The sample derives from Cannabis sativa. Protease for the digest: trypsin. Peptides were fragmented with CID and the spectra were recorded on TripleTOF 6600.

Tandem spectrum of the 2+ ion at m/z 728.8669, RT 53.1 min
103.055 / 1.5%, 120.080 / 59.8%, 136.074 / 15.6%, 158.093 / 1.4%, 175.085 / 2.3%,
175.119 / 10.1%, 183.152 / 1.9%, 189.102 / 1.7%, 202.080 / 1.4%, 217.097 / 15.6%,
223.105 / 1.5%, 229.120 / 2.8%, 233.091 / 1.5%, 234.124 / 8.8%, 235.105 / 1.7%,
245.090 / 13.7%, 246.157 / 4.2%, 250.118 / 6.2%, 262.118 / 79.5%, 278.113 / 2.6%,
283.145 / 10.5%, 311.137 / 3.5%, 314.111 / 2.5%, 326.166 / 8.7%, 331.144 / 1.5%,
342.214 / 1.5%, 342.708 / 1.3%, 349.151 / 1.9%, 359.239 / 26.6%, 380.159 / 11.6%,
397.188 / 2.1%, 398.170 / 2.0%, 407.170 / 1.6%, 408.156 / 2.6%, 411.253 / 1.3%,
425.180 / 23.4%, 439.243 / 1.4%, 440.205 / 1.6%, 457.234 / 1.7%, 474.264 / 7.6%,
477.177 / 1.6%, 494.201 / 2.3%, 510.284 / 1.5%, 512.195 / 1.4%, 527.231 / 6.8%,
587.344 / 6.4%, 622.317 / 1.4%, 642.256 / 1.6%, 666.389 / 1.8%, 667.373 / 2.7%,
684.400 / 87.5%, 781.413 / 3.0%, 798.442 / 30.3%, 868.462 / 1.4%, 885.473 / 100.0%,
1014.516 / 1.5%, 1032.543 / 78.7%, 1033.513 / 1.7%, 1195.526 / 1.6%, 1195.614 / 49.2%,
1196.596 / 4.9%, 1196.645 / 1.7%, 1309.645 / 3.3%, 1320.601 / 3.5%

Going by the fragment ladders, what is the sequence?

The precursor at m/z 728.8669 with charge 2+ has a neutral mass of 1455.719 Da.

The y series goes from the C-terminus, and its starting value is water plus a proton (19.018):
y1 175.119: +156.101 = R
y2 246.157: +71.038 = A
y3 359.239: +113.082 = L/I
y4 474.264: +115.025 = D
y5 587.344: +113.080 = L/I
y6 684.400: +97.056 = P
y7 798.442: +114.042 = N
y8 885.473: +87.031 = S
y9 1032.543: +147.070 = F
y10 1195.614: +163.071 = Y
y11 1309.645: +114.031 = N
From the last y ion up to MH+: 147.08 = F

b ladder, starting at 1.007 for a proton, read from the N-terminus:
b2 262.118: +261.111 = a gap that may be F + N (this step gives no order)
b3 425.180: +163.062 = Y

The peptide in the match is FNYFSNPIDLAR, at 1455.715 Da by calculation. The steps do not tell L from I, so the letters chosen there are not shown by the ladders.

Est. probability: 0.99
Assigned peaks: 175.119 y1, 246.157 y2, 359.239 y3, 474.264 y4, 587.344 y5, 684.400 y6, 342.708 y6^2, 798.442 y7, 885.473 y8, 1032.543 y9, 1195.614 y10, 1309.645 y11, 262.118 b2, 425.180 b3, 158.093 y1-NH3, 342.214 y3-NH3, 457.234 y4-NH3, 666.389 y6-H2O, 667.373 y6-NH3, 781.413 y7-NH3, 245.090 b2-NH3, 407.170 b3-H2O, 408.156 b3-NH3, 642.256 b5-NH3, 234.124 a2, 397.188 a3, 202.080 internal SN, 217.097 internal FS-H2O, 235.105 internal FS, 250.118 internal NY-CO, 278.113 internal NY, 283.145 internal YF-CO, 311.137 internal YF, 349.151 internal FSN, 380.159 internal YFS-H2O, 398.170 internal YFS, 120.080 imm(F), 136.074 imm(Y)